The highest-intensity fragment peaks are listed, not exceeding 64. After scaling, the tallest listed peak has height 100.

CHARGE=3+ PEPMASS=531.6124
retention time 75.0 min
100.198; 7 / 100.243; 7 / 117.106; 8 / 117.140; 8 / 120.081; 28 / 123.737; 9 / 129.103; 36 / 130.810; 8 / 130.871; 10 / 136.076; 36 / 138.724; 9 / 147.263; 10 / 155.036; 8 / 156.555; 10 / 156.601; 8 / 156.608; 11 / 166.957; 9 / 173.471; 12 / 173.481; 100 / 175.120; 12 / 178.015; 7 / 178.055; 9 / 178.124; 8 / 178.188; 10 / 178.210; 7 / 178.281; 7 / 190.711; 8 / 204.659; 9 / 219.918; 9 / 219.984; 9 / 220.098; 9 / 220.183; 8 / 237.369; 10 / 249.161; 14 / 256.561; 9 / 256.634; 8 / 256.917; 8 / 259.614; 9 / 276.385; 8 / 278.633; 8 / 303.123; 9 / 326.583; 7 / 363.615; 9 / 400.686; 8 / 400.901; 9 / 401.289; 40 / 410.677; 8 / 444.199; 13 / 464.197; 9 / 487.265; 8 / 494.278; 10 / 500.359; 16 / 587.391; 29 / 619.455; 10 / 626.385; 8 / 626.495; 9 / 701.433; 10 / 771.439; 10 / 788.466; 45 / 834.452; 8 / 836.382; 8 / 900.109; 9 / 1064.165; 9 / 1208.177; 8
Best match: VGFC[+57.0215]GQGVSNSVILR
P(correct): 99%
Mods: carbamidomethylation on C4
Backbone bonds with an ion: 7 of 14
Protein match: Phosphoenolpyruvate synthase (DVU_1833, Q72B07)
Residues: 1025-1039
Species: Nitratidesulfovibrio vulgaris
Residues whose order the peaks leave open: V1-C4, G5-V8
Annotated peaks: 120.081 [imm F], 129.103 [a2], 175.120 [y1], 401.289 [y3], 464.197 [b4], 500.359 [y4], 587.391 [y5], 701.433 [y6], 771.439 [y7-NH3], 788.466 [y7]

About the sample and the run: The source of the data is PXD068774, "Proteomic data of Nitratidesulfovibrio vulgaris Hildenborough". The material is from Nitratidesulfovibrio vulgaris str. Hildenborough. The study examines how the sulfonamide antibiotic sulfamethoxazole (SMX) affects the physiology and proteome of the sulfate-reducing bacterium Nitratidesulfovibrio vulgaris Hildenborough, which transforms SMX anaerobically. Triplicate cultures grown on hydrogen plus acetate with sulfate, with or without 100 µM SMX, and SMX cultures grown with lactate and sulfate were harvested in stationary phase for label-free shotgun proteomics. Sample details: strain: Hildenborough DSM 644; material: whole cell pellet; treatment: no sulfamethoxazole; dose: 0 µM; medium: hydrogen, acetate, sulfate; time: day 31, late stationary phase; extract: tryptic digest of crude extract. Enzymatic digestion was performed using trypsin. MS instrument: Orbitrap Fusion | fragmentation: HCD.